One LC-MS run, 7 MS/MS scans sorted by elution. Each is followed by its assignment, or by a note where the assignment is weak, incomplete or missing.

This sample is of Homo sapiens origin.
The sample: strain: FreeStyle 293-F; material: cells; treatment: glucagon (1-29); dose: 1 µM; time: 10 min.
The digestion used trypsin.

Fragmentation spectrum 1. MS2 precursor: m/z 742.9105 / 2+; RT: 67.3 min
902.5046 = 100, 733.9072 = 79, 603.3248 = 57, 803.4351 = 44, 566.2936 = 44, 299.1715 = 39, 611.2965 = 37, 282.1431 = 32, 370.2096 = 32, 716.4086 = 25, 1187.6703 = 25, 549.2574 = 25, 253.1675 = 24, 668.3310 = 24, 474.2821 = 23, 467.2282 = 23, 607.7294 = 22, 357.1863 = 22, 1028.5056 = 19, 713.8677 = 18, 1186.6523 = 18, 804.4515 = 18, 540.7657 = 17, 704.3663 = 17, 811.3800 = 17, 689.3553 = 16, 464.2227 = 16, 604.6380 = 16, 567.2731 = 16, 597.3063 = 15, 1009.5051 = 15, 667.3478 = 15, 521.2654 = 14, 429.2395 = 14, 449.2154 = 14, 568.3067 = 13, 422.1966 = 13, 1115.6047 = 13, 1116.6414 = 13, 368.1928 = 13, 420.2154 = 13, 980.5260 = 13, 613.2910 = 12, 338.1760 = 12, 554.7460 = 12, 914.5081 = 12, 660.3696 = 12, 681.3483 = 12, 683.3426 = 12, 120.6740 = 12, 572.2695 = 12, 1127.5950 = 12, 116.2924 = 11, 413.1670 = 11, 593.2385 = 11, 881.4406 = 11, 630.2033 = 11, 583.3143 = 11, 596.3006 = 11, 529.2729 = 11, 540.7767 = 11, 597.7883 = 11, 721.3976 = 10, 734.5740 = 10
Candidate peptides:
  QGLANVVSLEWLR | confident, 99%
Protein match: Ubiquitin-protein ligase E3C (UBE3C, Q15386) | Stretches of unproven order: Q1-L3, N5-V6, W11-R13
Fragment ions:
902.5046 = 100 <y(7)>, 733.9072 = 79 <precursor-H2O++>, 603.3248 = 57 <y(4)>, 803.4351 = 44 <y(6)>, 566.2936 = 44 <b(6)-NH3>, 299.1715 = 39 <b(3)>, 611.2965 = 37 <?>, 282.1431 = 32 <b(3)-NH3>, 370.2096 = 32 <b(4)>, 716.4086 = 25 <y(5)>, 1187.6703 = 25 <?>, 549.2574 = 25 <?>, 253.1675 = 24 <?>, 668.3310 = 24 <?>, 474.2821 = 23 <y(3)>, 467.2282 = 23 <b(5)-NH3>, 607.7294 = 22 <?>, 357.1863 = 22 <?>, 1028.5056 = 19 <?>, 713.8677 = 18 <?>, 1186.6523 = 18 <y(10)>, 804.4515 = 18 <?>, 540.7657 = 17 <?>, 704.3663 = 17 <?>, 811.3800 = 17 <?>, 689.3553 = 16 <?>, 464.2227 = 16 <?>, 604.6380 = 16 <?>, 567.2731 = 16 <?>, 597.3063 = 15 <?>, 1009.5051 = 15 <?>, 667.3478 = 15 <?>, 521.2654 = 14 <?>, 429.2395 = 14 <?>, 449.2154 = 14 <?>, 568.3067 = 13 <?>, 422.1966 = 13 <?>, 1115.6047 = 13 <y(9)>, 1116.6414 = 13 <?>, 368.1928 = 13 <?>, 420.2154 = 13 <?>, 980.5260 = 13 <?>, 613.2910 = 12 <?>, 338.1760 = 12 <?>, 554.7460 = 12 <?>, 914.5081 = 12 <?>, 660.3696 = 12 <?>, 681.3483 = 12 <?>, 683.3426 = 12 <?>, 120.6740 = 12 <?>, 572.2695 = 12 <?>, 1127.5950 = 12 <?>, 116.2924 = 11 <?>, 413.1670 = 11 <?>, 593.2385 = 11 <?>, 881.4406 = 11 <?>, 630.2033 = 11 <?>, 583.3143 = 11 <b(6)>, 596.3006 = 11 <?>, 529.2729 = 11 <?>, 540.7767 = 11 <?>, 597.7883 = 11 <?>, 721.3976 = 10 <?>, 734.5740 = 10 <?>

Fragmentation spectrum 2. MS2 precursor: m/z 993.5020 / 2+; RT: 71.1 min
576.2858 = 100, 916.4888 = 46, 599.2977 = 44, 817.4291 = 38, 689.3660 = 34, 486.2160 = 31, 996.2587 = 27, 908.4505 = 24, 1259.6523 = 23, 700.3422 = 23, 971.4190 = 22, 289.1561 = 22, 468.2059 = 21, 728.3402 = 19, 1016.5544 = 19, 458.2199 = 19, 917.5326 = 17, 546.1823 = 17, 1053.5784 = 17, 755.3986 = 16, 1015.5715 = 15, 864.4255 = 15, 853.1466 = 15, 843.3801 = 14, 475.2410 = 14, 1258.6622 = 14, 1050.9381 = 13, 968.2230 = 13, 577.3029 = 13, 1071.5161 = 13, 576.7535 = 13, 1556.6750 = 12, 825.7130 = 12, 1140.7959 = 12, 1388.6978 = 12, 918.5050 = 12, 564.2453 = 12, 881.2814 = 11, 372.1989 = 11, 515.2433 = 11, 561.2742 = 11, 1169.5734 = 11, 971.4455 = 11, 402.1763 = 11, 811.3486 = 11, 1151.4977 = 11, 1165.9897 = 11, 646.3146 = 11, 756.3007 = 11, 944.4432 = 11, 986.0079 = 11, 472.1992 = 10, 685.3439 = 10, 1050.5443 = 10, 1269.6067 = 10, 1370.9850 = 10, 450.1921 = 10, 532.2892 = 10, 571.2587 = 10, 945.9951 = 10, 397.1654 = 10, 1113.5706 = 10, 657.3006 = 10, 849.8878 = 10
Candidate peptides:
  GLAEDIENEVVQITWNR | confident, 99%
Protein match: 116 kDa U5 small nuclear ribonucleoprotein component (EFTUD2, Q15029) | Stretches of unproven order: G1-L2, A3-D5, N8-E9, N16-R17
Fragment ions:
576.2858 = 100 <y(4)>, 916.4888 = 46 <y(7)>, 599.2977 = 44 <b(6)>, 817.4291 = 38 <y(6)>, 689.3660 = 34 <y(5)>, 486.2160 = 31 <b(5)>, 996.2587 = 27 <?>, 908.4505 = 24 <y(15)++>, 1259.6523 = 23 <?>, 700.3422 = 23 <a(7)>, 971.4190 = 22 <b(9)>, 289.1561 = 22 <y(2)>, 468.2059 = 21 <b(5)-H2O>, 728.3402 = 19 <b(7)>, 1016.5544 = 19 <?>, 458.2199 = 19 <y(3)-NH3>, 917.5326 = 17 <?>, 546.1823 = 17 <?>, 1053.5784 = 17 <?>, 755.3986 = 16 <?>, 1015.5715 = 15 <y(8)>, 864.4255 = 15 <y(14)-NH3++>, 853.1466 = 15 <?>, 843.3801 = 14 <?>, 475.2410 = 14 <y(3)>, 1258.6622 = 14 <y(10)>, 1050.9381 = 13 <?>, 968.2230 = 13 <?>, 577.3029 = 13 <?>, 1071.5161 = 13 <?>, 576.7535 = 13 <?>, 1556.6750 = 12 <?>, 825.7130 = 12 <?>, 1140.7959 = 12 <?>, 1388.6978 = 12 <?>, 918.5050 = 12 <?>, 564.2453 = 12 <?>, 881.2814 = 11 <?>, 372.1989 = 11 <?>, 515.2433 = 11 <?>, 561.2742 = 11 <?>, 1169.5734 = 11 <b(11)>, 971.4455 = 11 <?>, 402.1763 = 11 <int. TWN>, 811.3486 = 11 <?>, 1151.4977 = 11 <?>, 1165.9897 = 11 <?>, 646.3146 = 11 <?>, 756.3007 = 11 <?>, 944.4432 = 11 <?>, 986.0079 = 11 <?>, 472.1992 = 10 <int. DIEN>, 685.3439 = 10 <y(11)-H2O++>, 1050.5443 = 10 <?>, 1269.6067 = 10 <?>, 1370.9850 = 10 <?>, 450.1921 = 10 <?>, 532.2892 = 10 <?>, 571.2587 = 10 <?>, 945.9951 = 10 <?>, 397.1654 = 10 <?>, 1113.5706 = 10 <?>, 657.3006 = 10 <?>, 849.8878 = 10 <?>

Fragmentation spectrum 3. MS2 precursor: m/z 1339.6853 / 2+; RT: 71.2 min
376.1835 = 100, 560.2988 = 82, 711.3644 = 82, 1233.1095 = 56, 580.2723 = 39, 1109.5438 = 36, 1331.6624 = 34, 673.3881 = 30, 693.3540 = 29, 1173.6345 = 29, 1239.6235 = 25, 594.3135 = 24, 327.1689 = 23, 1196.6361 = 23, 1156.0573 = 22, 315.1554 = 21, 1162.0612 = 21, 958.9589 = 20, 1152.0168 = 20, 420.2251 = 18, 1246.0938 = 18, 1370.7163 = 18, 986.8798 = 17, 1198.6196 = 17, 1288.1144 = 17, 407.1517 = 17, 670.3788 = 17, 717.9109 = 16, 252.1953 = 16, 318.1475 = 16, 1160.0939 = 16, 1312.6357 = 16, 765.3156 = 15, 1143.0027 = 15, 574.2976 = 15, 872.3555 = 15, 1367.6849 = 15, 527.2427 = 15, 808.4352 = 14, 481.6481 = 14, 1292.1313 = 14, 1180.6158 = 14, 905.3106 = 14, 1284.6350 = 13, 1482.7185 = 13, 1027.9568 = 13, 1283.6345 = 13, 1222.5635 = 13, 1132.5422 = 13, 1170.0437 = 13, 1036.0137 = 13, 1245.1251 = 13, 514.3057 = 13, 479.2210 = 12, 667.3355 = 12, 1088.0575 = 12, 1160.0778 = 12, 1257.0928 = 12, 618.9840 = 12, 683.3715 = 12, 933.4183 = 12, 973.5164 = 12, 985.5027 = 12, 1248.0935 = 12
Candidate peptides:
  TIFTFTPQFIDQQQFYLALDNK | fairly confident, 90%
Protein match: Phosphorylase b kinase regulatory subunit alpha, skeletal muscle isoform (PHKA1, P46020) | Stretches of unproven order: T1-T6, Q8-I10, Q13-Y16, A18-L19, D20-K22
Fragment ions:
376.1835 = 100 <y(3)>, 560.2988 = 82 <y(5)>, 711.3644 = 82 <b(6)>, 1233.1095 = 56 <?>, 580.2723 = 39 <?>, 1109.5438 = 36 <?>, 1331.6624 = 34 <?>, 673.3881 = 30 <y(6)>, 693.3540 = 29 <b(6)-H2O>, 1173.6345 = 29 <?>, 1239.6235 = 25 <y(10)>, 594.3135 = 24 <?>, 327.1689 = 23 <?>, 1196.6361 = 23 <b(10)>, 1156.0573 = 22 <?>, 315.1554 = 21 <?>, 1162.0612 = 21 <?>, 958.9589 = 20 <?>, 1152.0168 = 20 <?>, 420.2251 = 18 <?>, 1246.0938 = 18 <?>, 1370.7163 = 18 <?>, 986.8798 = 17 <?>, 1198.6196 = 17 <?>, 1288.1144 = 17 <?>, 407.1517 = 17 <?>, 670.3788 = 17 <?>, 717.9109 = 16 <?>, 252.1953 = 16 <?>, 318.1475 = 16 <?>, 1160.0939 = 16 <?>, 1312.6357 = 16 <?>, 765.3156 = 15 <?>, 1143.0027 = 15 <?>, 574.2976 = 15 <?>, 872.3555 = 15 <?>, 1367.6849 = 15 <y(11)>, 527.2427 = 15 <?>, 808.4352 = 14 <b(7)>, 481.6481 = 14 <?>, 1292.1313 = 14 <?>, 1180.6158 = 14 <?>, 905.3106 = 14 <?>, 1284.6350 = 13 <?>, 1482.7185 = 13 <y(12)>, 1027.9568 = 13 <?>, 1283.6345 = 13 <?>, 1222.5635 = 13 <?>, 1132.5422 = 13 <?>, 1170.0437 = 13 <?>, 1036.0137 = 13 <?>, 1245.1251 = 13 <?>, 514.3057 = 13 <?>, 479.2210 = 12 <?>, 667.3355 = 12 <?>, 1088.0575 = 12 <?>, 1160.0778 = 12 <?>, 1257.0928 = 12 <?>, 618.9840 = 12 <?>, 683.3715 = 12 <a(6)>, 933.4183 = 12 <?>, 973.5164 = 12 <?>, 985.5027 = 12 <?>, 1248.0935 = 12 <?>

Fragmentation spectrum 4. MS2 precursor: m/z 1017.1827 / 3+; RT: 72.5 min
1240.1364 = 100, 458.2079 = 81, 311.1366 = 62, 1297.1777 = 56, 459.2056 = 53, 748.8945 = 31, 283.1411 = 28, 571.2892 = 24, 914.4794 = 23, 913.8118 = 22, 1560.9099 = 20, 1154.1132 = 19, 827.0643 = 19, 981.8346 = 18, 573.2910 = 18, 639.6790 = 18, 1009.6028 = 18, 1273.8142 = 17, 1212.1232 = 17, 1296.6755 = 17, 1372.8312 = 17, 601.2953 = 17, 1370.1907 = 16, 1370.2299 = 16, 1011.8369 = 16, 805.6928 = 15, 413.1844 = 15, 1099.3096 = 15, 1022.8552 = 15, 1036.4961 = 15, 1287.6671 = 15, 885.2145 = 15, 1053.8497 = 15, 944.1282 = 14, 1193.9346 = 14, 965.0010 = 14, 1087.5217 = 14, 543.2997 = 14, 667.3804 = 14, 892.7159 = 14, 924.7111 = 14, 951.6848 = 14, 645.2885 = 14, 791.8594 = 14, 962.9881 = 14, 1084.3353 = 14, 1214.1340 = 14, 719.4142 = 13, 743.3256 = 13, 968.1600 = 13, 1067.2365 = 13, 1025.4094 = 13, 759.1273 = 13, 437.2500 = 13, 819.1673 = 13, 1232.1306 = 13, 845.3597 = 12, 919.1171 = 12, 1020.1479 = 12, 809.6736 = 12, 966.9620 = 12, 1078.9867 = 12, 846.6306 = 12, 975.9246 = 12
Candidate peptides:
  FYFIGDDDLLEILGQSTNPSVIQSHLK | tentative, 60%
Fragment ions:
1240.1364 = 100 <y(23)++>, 458.2079 = 81 <b(3)>, 311.1366 = 62 <b(2)>, 1297.1777 = 56 <?>, 459.2056 = 53 <?>, 748.8945 = 31 <?>, 283.1411 = 28 <a(2)>, 571.2892 = 24 <b(4)>, 914.4794 = 23 <?>, 913.8118 = 22 <y(25)+++>, 1560.9099 = 20 <?>, 1154.1132 = 19 <y(21)++>, 827.0643 = 19 <?>, 981.8346 = 18 <?>, 573.2910 = 18 <?>, 639.6790 = 18 <?>, 1009.6028 = 18 <?>, 1273.8142 = 17 <?>, 1212.1232 = 17 <?>, 1296.6755 = 17 <y(24)++>, 1372.8312 = 17 <?>, 601.2953 = 17 <?>, 1370.1907 = 16 <?>, 1370.2299 = 16 <y(25)++>, 1011.8369 = 16 <?>, 805.6928 = 15 <?>, 413.1844 = 15 <?>, 1099.3096 = 15 <?>, 1022.8552 = 15 <?>, 1036.4961 = 15 <?>, 1287.6671 = 15 <y(24)-H2O++>, 885.2145 = 15 <?>, 1053.8497 = 15 <?>, 944.1282 = 14 <?>, 1193.9346 = 14 <?>, 965.0010 = 14 <?>, 1087.5217 = 14 <?>, 543.2997 = 14 <a(4)>, 667.3804 = 14 <?>, 892.7159 = 14 <?>, 924.7111 = 14 <?>, 951.6848 = 14 <?>, 645.2885 = 14 <?>, 791.8594 = 14 <?>, 962.9881 = 14 <?>, 1084.3353 = 14 <?>, 1214.1340 = 14 <?>, 719.4142 = 13 <?>, 743.3256 = 13 <?>, 968.1600 = 13 <y(26)+++>, 1067.2365 = 13 <?>, 1025.4094 = 13 <?>, 759.1273 = 13 <?>, 437.2500 = 13 <?>, 819.1673 = 13 <?>, 1232.1306 = 13 <?>, 845.3597 = 12 <?>, 919.1171 = 12 <?>, 1020.1479 = 12 <?>, 809.6736 = 12 <?>, 966.9620 = 12 <?>, 1078.9867 = 12 <?>, 846.6306 = 12 <?>, 975.9246 = 12 <?>

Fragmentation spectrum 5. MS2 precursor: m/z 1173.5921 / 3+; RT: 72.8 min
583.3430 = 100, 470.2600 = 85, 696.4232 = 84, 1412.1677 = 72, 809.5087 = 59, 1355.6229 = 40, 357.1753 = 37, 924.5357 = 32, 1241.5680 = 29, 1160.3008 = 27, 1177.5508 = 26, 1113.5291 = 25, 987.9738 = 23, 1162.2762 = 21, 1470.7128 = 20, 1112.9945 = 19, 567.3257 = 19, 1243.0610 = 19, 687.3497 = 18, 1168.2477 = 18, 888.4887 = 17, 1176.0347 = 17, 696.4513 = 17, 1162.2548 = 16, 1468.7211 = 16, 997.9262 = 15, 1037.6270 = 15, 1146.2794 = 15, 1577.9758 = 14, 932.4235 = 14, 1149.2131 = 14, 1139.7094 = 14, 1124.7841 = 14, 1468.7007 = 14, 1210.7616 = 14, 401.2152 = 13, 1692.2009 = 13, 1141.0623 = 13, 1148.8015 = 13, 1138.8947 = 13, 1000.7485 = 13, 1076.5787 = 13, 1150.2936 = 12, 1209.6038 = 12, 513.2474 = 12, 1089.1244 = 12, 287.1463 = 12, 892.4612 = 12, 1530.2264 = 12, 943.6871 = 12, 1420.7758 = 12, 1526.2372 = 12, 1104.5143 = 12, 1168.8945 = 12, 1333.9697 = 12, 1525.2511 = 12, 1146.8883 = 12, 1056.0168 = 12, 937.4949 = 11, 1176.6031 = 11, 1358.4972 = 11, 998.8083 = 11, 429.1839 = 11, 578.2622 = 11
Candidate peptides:
  DQILLLIDIEQSYINTNHEDFIGFANAQQR | fairly confident, 90%
Protein match: Dynamin-2 (DNM2, P50570) | Stretches of unproven order: D1-I3, E10-Y13, I14-F24, A25-R30
Fragment ions:
583.3430 = 100 <b(5)>, 470.2600 = 85 <b(4)>, 696.4232 = 84 <b(6)>, 1412.1677 = 72 <y(24)++>, 809.5087 = 59 <b(7)>, 1355.6229 = 40 <y(23)++>, 357.1753 = 37 <b(3)>, 924.5357 = 32 <b(8)>, 1241.5680 = 29 <y(21)++>, 1160.3008 = 27 <?>, 1177.5508 = 26 <?>, 1113.5291 = 25 <?>, 987.9738 = 23 <y(17)++>, 1162.2762 = 21 <?>, 1470.7128 = 20 <?>, 1112.9945 = 19 <?>, 567.3257 = 19 <?>, 1243.0610 = 19 <?>, 687.3497 = 18 <y(6)>, 1168.2477 = 18 <?>, 888.4887 = 17 <?>, 1176.0347 = 17 <?>, 696.4513 = 17 <?>, 1162.2548 = 16 <?>, 1468.7211 = 16 <y(25)++>, 997.9262 = 15 <?>, 1037.6270 = 15 <b(9)>, 1146.2794 = 15 <?>, 1577.9758 = 14 <?>, 932.4235 = 14 <?>, 1149.2131 = 14 <?>, 1139.7094 = 14 <?>, 1124.7841 = 14 <?>, 1468.7007 = 14 <?>, 1210.7616 = 14 <?>, 401.2152 = 13 <?>, 1692.2009 = 13 <?>, 1141.0623 = 13 <?>, 1148.8015 = 13 <?>, 1138.8947 = 13 <?>, 1000.7485 = 13 <?>, 1076.5787 = 13 <?>, 1150.2936 = 12 <?>, 1209.6038 = 12 <?>, 513.2474 = 12 <?>, 1089.1244 = 12 <?>, 287.1463 = 12 <?>, 892.4612 = 12 <?>, 1530.2264 = 12 <?>, 943.6871 = 12 <?>, 1420.7758 = 12 <?>, 1526.2372 = 12 <?>, 1104.5143 = 12 <y(19)-NH3++>, 1168.8945 = 12 <?>, 1333.9697 = 12 <?>, 1525.2511 = 12 <y(26)++>, 1146.8883 = 12 <?>, 1056.0168 = 12 <?>, 937.4949 = 11 <?>, 1176.6031 = 11 <?>, 1358.4972 = 11 <?>, 998.8083 = 11 <?>, 429.1839 = 11 <?>, 578.2622 = 11 <?>

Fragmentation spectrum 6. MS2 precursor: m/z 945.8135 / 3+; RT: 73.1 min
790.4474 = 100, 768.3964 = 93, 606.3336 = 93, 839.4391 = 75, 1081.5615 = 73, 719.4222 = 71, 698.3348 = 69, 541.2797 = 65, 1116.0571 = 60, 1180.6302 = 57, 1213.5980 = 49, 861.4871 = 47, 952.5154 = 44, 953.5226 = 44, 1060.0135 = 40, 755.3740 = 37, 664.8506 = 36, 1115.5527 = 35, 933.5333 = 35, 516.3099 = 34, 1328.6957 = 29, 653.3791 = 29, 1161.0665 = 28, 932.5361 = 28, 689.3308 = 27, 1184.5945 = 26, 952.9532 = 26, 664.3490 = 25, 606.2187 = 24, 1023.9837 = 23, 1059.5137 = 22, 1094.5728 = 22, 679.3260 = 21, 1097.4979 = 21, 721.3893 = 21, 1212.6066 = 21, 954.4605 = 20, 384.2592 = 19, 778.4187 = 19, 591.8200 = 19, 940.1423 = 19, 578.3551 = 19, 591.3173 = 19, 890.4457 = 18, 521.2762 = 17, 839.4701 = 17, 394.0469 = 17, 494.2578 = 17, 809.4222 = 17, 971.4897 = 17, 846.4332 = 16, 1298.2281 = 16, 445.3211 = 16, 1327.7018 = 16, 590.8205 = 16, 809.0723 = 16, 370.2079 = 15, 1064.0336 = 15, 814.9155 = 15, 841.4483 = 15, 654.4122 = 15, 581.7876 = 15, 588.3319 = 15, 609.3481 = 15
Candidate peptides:
  AVGALGHLAAAC(+57.02)STDLFVELADHLLDR | confident, 99%
Protein match: Cullin-associated NEDD8-dissociated protein 2 (CAND2, O75155) | Stretches of unproven order: A1-L5, G6-H7, C12-T14, L24-R27
Fragment ions:
790.4474 = 100 <b(9)>, 768.3964 = 93 <y(6)>, 606.3336 = 93 <b(7)>, 839.4391 = 75 <y(7)>, 1081.5615 = 73 <y(9)>, 719.4222 = 71 <b(8)>, 698.3348 = 69 <b(15)++>, 541.2797 = 65 <y(9)++>, 1116.0571 = 60 <y(20)++ 13C>, 1180.6302 = 57 <y(10)>, 1213.5980 = 49 <?>, 861.4871 = 47 <b(10)>, 952.5154 = 44 <y(8)>, 953.5226 = 44 <y(8) 13C>, 1060.0135 = 40 <?>, 755.3740 = 37 <?>, 664.8506 = 36 <y(11)++ 13C>, 1115.5527 = 35 <y(20)++>, 933.5333 = 35 <?>, 516.3099 = 34 <y(4)>, 1328.6957 = 29 <?>, 653.3791 = 29 <y(5)>, 1161.0665 = 28 <?>, 932.5361 = 28 <b(11)>, 689.3308 = 27 <b(15)-H2O++>, 1184.5945 = 26 <?>, 952.9532 = 26 <?>, 664.3490 = 25 <y(11)++>, 606.2187 = 24 <?>, 1023.9837 = 23 <?>, 1059.5137 = 22 <?>, 1094.5728 = 22 <?>, 679.3260 = 21 <?>, 1097.4979 = 21 <?>, 721.3893 = 21 <?>, 1212.6066 = 21 <y(22)++>, 954.4605 = 20 <?>, 384.2592 = 19 <?>, 778.4187 = 19 <y(13)++>, 591.8200 = 19 <y(10)++ 13C2>, 940.1423 = 19 <precursor-NH3+++>, 578.3551 = 19 <?>, 591.3173 = 19 <y(10)++ 13C>, 890.4457 = 18 <?>, 521.2762 = 17 <?>, 839.4701 = 17 <?>, 394.0469 = 17 <?>, 494.2578 = 17 <?>, 809.4222 = 17 <?>, 971.4897 = 17 <?>, 846.4332 = 16 <?>, 1298.2281 = 16 <?>, 445.3211 = 16 <?>, 1327.7018 = 16 <y(11)>, 590.8205 = 16 <y(10)++>, 809.0723 = 16 <?>, 370.2079 = 15 <?>, 1064.0336 = 15 <?>, 814.9155 = 15 <?>, 841.4483 = 15 <?>, 654.4122 = 15 <?>, 581.7876 = 15 <?>, 588.3319 = 15 <b(7)-H2O>, 609.3481 = 15 <?>

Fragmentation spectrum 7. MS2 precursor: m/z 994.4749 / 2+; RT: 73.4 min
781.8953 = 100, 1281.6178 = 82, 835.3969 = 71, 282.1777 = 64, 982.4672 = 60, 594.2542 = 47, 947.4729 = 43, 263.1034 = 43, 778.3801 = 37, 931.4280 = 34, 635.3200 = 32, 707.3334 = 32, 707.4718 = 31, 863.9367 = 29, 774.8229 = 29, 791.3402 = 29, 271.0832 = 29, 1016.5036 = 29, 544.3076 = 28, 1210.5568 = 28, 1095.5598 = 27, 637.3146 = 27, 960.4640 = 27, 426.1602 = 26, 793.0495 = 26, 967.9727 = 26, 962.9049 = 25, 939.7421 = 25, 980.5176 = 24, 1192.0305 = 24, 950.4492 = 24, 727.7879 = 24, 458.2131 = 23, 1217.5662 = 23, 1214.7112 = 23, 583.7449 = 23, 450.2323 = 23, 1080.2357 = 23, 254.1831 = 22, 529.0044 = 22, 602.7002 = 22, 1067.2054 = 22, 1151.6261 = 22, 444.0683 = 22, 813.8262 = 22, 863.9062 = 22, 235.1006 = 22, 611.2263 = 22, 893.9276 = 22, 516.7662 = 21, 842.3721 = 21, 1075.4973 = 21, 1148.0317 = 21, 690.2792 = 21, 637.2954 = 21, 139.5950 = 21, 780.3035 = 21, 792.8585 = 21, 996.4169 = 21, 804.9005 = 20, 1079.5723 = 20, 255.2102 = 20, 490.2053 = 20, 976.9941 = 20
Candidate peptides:
  DFYPAIADLFAESLQC(+57.02)K | confident, 99%
Protein match: Endoplasmic reticulum protein SC65 (P3H4, Q92791) | Stretches of unproven order: D1-F2, P4-A5, A11-E12, S13-K17
Fragment ions:
781.8953 = 100 <y(14)++>, 1281.6178 = 82 <y(11)>, 835.3969 = 71 <y(7)>, 282.1777 = 64 <?>, 982.4672 = 60 <y(8)>, 594.2542 = 47 <b(5)>, 947.4729 = 43 <?>, 263.1034 = 43 <b(2)>, 778.3801 = 37 <b(7)>, 931.4280 = 34 <?>, 635.3200 = 32 <y(5)>, 707.3334 = 32 <b(6)>, 707.4718 = 31 <?>, 863.9367 = 29 <?>, 774.8229 = 29 <?>, 791.3402 = 29 <?>, 271.0832 = 29 <?>, 1016.5036 = 29 <?>, 544.3076 = 28 <?>, 1210.5568 = 28 <y(10)>, 1095.5598 = 27 <y(9)>, 637.3146 = 27 <?>, 960.4640 = 27 <?>, 426.1602 = 26 <b(3)>, 793.0495 = 26 <?>, 967.9727 = 26 <?>, 962.9049 = 25 <?>, 939.7421 = 25 <?>, 980.5176 = 24 <?>, 1192.0305 = 24 <?>, 950.4492 = 24 <?>, 727.7879 = 24 <?>, 458.2131 = 23 <?>, 1217.5662 = 23 <?>, 1214.7112 = 23 <?>, 583.7449 = 23 <?>, 450.2323 = 23 <?>, 1080.2357 = 23 <?>, 254.1831 = 22 <?>, 529.0044 = 22 <?>, 602.7002 = 22 <?>, 1067.2054 = 22 <?>, 1151.6261 = 22 <?>, 444.0683 = 22 <?>, 813.8262 = 22 <?>, 863.9062 = 22 <?>, 235.1006 = 22 <?>, 611.2263 = 22 <?>, 893.9276 = 22 <?>, 516.7662 = 21 <?>, 842.3721 = 21 <?>, 1075.4973 = 21 <?>, 1148.0317 = 21 <?>, 690.2792 = 21 <?>, 637.2954 = 21 <?>, 139.5950 = 21 <?>, 780.3035 = 21 <?>, 792.8585 = 21 <?>, 996.4169 = 21 <?>, 804.9005 = 20 <?>, 1079.5723 = 20 <?>, 255.2102 = 20 <?>, 490.2053 = 20 <?>, 976.9941 = 20 <?>